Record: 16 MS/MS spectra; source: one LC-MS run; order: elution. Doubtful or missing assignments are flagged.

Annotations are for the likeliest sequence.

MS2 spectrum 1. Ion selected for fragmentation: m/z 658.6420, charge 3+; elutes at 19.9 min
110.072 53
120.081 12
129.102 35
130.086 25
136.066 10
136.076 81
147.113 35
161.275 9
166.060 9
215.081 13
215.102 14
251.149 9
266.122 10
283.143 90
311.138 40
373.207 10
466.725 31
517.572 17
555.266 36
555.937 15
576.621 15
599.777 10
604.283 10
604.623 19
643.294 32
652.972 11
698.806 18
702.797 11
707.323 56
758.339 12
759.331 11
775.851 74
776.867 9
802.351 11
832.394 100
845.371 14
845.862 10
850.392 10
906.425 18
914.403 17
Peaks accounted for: nothing assigned
Potential peptides: no peptide assigned

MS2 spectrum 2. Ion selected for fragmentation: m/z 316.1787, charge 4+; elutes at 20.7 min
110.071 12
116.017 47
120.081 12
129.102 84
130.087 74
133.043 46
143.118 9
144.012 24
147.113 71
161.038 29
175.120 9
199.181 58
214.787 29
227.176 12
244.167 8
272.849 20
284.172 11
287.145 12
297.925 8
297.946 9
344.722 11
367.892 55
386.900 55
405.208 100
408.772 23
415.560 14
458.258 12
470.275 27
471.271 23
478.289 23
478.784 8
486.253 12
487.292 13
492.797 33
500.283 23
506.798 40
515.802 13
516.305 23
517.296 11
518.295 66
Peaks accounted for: nothing assigned
Potential peptides: unassigned

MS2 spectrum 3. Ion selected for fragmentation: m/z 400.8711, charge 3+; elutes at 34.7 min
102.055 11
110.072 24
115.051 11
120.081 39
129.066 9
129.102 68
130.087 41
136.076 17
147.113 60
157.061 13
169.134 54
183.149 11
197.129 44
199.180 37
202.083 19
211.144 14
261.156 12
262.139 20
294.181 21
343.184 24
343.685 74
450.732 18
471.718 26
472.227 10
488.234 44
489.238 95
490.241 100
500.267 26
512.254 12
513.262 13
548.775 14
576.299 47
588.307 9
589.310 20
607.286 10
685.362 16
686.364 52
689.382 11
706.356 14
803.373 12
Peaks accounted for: y1-H2O+ (129.102); y1+ (147.113); y1-NH3+ (130.087); imm. F (120.081); y8++ (500.267); y2+ (294.181); b2+ (202.083); y7++ (450.732); imm. Y (136.076); y9-NH3++ (548.775); imm. E (102.055)
Potential peptides:
1. SNVSRYAEFK [0.80]

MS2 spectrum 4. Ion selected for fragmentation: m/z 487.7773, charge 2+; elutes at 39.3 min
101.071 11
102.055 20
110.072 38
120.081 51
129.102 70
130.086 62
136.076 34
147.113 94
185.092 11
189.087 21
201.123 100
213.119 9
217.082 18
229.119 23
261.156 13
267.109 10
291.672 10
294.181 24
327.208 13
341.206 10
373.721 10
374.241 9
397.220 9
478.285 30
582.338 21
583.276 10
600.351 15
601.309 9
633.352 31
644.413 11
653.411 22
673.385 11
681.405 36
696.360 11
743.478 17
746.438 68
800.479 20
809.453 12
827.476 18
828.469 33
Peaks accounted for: a2+ (201.123); y1+ (147.113); y1-H2O+ (129.102); y6+ (746.438); y1-NH3+ (130.086); y5+ (633.352); b2+ (229.119); imm. Q (101.071); y6++ (373.721); b5+ (601.309); y3+ (374.241)
Potential peptides:
1. DILCRVQK [0.50]

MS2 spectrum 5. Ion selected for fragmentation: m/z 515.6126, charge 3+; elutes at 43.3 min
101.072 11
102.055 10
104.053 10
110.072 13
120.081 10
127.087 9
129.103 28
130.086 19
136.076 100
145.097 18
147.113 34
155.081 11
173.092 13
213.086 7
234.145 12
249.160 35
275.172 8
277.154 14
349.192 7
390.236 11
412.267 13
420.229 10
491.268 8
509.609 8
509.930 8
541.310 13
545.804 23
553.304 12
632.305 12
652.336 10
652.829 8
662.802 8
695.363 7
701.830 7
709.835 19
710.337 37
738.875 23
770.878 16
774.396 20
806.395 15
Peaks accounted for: y1+ (147.113); y1-H2O+ (129.103); y1-NH3+ (130.086); a1+ (101.072); y11++ (652.336); imm. M (104.053); precursor-NH3+++ (509.930); precursor-H2O+++ (509.609)
Potential peptides:
1. QLLMQDGTQRNLK [0.60]

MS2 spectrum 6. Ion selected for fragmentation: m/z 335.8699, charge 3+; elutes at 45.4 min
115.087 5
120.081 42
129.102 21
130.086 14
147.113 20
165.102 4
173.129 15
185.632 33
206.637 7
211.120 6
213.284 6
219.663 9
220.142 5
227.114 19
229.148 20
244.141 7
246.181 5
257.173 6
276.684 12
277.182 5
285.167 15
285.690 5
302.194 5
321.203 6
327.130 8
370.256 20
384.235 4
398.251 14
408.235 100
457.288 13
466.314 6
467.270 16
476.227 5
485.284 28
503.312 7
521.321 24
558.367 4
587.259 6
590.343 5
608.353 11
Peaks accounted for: nothing assigned
Potential peptides: no reliable match

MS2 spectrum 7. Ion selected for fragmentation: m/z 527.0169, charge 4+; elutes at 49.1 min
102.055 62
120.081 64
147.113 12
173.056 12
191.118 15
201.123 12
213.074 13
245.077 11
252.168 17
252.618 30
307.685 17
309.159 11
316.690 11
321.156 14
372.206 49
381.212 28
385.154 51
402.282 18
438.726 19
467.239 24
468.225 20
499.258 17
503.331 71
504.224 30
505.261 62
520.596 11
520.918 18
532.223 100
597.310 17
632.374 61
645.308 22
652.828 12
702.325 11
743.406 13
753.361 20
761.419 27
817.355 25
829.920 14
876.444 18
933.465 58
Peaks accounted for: nothing assigned
Potential peptides: no confident match

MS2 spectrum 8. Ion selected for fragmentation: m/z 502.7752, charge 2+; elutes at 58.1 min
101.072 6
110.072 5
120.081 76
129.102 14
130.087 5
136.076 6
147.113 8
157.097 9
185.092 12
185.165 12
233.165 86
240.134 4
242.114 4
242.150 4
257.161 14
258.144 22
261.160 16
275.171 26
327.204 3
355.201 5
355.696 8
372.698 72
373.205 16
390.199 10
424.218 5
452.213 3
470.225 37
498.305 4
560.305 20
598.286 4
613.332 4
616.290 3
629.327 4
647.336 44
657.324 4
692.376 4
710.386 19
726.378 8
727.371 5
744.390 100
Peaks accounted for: y7+ (744.390); a2+ (233.165); imm. F (120.081); y7++ (372.698); y6+ (647.336); internal-PSGLD (470.225); y2+ (275.171); y2-NH3+ (258.144); y5+ (560.305); b2+ (261.160); y2-H2O+ (257.161); y1-H2O+ (129.102); internal-PS (185.092); y3+ (390.199); internal-PS-CO (157.097); y1+ (147.113); y7-H2O+ (726.378); imm. Q (101.072); y1-NH3+ (130.087); internal-PSGLDQ (598.286); internal-PSG (242.114); y6-H2O+ (629.327)
Potential peptides:
1. LFPSGLDQK [0.95]
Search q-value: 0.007
Taxon: Mus musculus

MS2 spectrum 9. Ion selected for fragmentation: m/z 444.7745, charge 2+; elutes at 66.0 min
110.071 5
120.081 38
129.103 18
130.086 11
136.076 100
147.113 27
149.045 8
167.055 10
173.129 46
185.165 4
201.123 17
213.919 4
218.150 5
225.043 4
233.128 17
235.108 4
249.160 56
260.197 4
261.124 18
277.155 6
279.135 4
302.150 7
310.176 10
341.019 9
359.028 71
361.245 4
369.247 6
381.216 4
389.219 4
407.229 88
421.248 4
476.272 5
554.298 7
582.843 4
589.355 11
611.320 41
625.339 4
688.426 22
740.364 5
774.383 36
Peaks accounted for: a2+ (173.129); y1+ (147.113); y6+ (688.426); y1-H2O+ (129.103); b2+ (201.123); y1-NH3+ (130.086); y5+ (589.355); y4+ (476.272); y2+ (260.197)
Potential peptides:
1. SIVLSEIK [0.85]
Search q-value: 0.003
Taxon: Mus musculus

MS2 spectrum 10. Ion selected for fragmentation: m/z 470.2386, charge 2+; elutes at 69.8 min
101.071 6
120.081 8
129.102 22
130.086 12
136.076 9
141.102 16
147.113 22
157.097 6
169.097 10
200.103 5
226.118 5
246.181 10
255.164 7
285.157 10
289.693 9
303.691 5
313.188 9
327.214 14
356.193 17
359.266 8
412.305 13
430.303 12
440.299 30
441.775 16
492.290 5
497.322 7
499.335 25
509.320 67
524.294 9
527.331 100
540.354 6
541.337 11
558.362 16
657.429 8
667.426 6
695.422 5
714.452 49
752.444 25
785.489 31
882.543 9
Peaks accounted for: nothing assigned
Potential peptides: unidentified

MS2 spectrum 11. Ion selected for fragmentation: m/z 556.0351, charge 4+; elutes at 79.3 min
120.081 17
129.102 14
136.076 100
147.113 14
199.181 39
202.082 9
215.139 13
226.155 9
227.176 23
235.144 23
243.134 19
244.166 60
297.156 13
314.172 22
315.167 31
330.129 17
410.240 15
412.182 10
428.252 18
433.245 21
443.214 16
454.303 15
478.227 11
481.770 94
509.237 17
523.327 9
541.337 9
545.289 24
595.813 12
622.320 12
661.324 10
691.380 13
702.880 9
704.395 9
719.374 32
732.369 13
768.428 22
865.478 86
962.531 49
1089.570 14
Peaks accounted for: b3+ (315.167); y4-NH3+ (454.303); y1+ (147.113); y1-H2O+ (129.102); b3-H2O+ (297.156); b2+ (202.082)
Potential peptides:
1. NSIMNIRQEM[Oxidation]ALTCEKPVK [0.20]
2. NSIM[Oxidation]NIRQEMALTCEKPVK [0.10]
Localization is not certain.
Probably co-isolated: LINSLYPPGQEPIPK, 3+, precursor 555.98. Ions: b2+ (227.176); y2+ (244.166); b4+ (428.252); b5+ (541.337); b6+ (704.395); y7+ (768.428); y8+ (865.478); y9+ (962.531)

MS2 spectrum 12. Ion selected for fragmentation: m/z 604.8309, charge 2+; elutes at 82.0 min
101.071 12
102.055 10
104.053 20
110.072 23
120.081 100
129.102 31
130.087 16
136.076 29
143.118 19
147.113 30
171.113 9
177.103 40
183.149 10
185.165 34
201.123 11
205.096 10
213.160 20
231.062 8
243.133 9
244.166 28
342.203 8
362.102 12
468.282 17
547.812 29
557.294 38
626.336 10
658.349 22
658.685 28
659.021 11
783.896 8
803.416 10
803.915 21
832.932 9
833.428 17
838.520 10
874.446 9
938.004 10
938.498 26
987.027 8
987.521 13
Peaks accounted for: nothing assigned
Potential peptides: not identified

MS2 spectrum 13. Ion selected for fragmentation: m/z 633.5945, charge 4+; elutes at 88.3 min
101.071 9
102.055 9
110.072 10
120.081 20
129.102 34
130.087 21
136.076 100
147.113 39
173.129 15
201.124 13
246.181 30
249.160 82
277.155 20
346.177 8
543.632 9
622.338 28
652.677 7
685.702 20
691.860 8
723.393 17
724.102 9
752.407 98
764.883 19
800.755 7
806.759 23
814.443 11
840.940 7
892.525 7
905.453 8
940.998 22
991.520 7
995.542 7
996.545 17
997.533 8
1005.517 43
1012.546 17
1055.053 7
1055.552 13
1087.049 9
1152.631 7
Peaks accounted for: imm. Y (136.076); y19+++ (752.407); a2+ (249.160); y1+ (147.113); y1-H2O+ (129.102); y2+ (246.181); y10++ (622.338); y20+++ (806.759); y1-NH3+ (130.087); b2+ (277.155); y17+++ (685.702); b17-H2O++ (1012.546); y18+++ (723.393); internal-SL-CO (173.129); internal-SL (201.124); y13++ (814.443); imm. E (102.055); imm. Q (101.071); b3-H2O+ (346.177); y16+++ (652.677)
Potential peptides:
1. LYSLVNVDLRDNRIEQLDEVK [0.90]
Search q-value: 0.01
Taxon: Mus musculus

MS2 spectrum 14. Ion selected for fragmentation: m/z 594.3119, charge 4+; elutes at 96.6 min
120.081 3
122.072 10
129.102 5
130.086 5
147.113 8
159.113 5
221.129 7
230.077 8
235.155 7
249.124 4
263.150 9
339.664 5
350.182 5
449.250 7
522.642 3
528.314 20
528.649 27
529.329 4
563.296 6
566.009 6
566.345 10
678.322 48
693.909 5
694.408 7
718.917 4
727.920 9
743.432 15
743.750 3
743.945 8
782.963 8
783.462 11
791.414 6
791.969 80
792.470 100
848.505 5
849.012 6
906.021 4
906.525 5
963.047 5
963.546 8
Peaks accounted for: nothing assigned
Potential peptides: no confident match

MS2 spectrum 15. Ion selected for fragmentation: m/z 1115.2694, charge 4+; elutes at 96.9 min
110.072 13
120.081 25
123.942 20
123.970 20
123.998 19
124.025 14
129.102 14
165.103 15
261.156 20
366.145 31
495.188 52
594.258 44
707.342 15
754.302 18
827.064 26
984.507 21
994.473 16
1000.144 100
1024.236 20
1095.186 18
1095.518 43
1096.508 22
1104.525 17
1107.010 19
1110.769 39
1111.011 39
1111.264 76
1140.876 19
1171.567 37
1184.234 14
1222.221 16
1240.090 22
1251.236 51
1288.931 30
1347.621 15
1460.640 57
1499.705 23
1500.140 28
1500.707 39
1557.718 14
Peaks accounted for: nothing assigned
Potential peptides: unidentified

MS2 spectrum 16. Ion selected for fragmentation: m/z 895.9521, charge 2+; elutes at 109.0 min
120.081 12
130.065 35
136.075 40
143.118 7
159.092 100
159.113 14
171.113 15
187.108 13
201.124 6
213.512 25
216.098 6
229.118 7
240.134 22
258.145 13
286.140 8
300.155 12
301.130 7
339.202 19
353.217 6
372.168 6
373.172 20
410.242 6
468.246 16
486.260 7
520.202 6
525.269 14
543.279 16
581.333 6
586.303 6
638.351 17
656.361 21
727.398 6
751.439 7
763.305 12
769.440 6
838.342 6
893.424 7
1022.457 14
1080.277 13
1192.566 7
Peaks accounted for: nothing assigned
Potential peptides: not identified

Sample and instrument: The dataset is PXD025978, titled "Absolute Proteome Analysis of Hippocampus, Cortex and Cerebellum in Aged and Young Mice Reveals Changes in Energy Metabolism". Sample species: Mus musculus. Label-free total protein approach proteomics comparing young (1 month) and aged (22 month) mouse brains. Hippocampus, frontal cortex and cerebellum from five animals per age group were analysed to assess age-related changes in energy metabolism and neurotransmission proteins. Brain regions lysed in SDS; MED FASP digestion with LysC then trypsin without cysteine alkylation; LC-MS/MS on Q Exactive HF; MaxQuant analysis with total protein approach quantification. Recorded for this sample: strain: C57BL/10J; extract: SDS lysate, MED FASP LysC and trypsin digest. Proteins were digested with trypsin. Instrument: Q Exactive HF (fragmentation by HCD).